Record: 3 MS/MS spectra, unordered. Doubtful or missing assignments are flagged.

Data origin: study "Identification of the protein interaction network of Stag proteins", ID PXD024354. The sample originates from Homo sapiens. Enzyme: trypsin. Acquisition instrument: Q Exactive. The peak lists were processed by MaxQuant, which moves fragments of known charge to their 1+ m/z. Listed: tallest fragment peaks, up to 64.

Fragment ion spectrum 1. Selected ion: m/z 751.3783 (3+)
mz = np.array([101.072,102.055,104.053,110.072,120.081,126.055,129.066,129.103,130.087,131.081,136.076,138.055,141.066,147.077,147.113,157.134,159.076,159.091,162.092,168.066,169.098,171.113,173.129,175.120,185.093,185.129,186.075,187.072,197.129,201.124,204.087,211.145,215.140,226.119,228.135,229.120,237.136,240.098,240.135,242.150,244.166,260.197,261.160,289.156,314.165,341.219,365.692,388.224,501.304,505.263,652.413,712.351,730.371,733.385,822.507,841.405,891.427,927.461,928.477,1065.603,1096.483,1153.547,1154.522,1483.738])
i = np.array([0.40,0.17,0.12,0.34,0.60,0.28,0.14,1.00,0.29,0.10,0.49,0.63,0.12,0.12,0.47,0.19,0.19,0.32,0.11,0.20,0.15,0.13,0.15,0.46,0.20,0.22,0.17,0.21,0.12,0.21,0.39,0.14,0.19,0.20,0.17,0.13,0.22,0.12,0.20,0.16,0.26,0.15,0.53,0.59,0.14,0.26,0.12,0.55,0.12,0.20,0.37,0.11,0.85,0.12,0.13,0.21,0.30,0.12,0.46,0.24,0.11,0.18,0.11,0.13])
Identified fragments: immonium Q = 101.072, immonium E = 102.055, y1-18 = 129.103, y1-17 = 130.087, y1 = 147.113, a2 = 159.076, b2 = 187.072, y6^2+ = 365.692, y4 = 505.263, y6 = 730.371, y7-17 = 841.405, b10 = 1153.547
Plausible peptides:
- ADDPLRLDQELQQPQTQEK: favoured

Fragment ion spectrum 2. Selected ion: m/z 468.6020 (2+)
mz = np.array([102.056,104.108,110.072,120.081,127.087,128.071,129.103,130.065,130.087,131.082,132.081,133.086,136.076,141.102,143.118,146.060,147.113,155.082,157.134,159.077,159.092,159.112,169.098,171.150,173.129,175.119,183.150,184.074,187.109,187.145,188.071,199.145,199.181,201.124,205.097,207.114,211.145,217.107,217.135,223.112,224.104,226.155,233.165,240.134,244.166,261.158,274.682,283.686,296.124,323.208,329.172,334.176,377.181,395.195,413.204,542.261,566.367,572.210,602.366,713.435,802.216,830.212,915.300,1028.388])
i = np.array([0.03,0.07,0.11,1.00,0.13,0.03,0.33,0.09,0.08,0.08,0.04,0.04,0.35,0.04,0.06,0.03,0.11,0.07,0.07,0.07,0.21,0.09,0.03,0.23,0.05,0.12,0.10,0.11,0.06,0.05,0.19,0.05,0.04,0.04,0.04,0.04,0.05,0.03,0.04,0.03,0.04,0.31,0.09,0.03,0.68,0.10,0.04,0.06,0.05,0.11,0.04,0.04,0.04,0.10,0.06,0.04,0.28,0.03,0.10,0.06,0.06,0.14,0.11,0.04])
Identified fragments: none made
Plausible peptides: no peptide assigned

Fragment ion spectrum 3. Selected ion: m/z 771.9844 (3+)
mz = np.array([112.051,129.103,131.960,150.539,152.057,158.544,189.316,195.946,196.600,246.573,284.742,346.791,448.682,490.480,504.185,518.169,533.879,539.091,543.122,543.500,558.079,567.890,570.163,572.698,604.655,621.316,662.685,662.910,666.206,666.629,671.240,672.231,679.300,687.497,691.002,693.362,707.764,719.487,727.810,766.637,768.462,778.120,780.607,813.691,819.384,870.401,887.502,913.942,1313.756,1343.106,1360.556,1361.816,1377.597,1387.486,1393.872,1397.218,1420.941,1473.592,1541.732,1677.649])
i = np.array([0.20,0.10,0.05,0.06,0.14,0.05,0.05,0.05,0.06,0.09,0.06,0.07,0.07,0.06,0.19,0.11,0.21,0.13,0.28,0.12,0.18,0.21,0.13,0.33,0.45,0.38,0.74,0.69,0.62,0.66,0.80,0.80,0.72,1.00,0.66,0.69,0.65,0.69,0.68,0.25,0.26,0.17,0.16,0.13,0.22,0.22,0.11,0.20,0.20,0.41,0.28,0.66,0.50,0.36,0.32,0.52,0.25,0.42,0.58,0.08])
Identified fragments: none made
Plausible peptides: unknown